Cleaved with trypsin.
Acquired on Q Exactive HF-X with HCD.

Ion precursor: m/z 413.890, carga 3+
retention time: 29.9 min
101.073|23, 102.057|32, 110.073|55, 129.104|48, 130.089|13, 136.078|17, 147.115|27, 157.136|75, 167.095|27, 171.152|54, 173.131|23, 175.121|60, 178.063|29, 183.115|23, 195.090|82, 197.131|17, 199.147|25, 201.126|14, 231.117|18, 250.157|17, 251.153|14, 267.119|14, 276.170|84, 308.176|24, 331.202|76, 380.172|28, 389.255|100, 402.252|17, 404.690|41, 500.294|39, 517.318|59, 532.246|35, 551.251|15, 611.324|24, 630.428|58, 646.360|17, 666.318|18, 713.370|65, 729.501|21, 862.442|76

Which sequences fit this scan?
NQHLTEQLTR, 99%

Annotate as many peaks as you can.
mz,ion
101.073,imm(Q)
102.057,imm(E)
110.073,imm(H)
175.121,y1
250.157,y4-H2O^2
276.170,y2
380.172,b3
389.255,y3
500.294,y4-NH3
517.318,y4
646.360,y5

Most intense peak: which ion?
m/z 389.255 is identified as y3, representing the last 3 residues (LTR), charge 1+.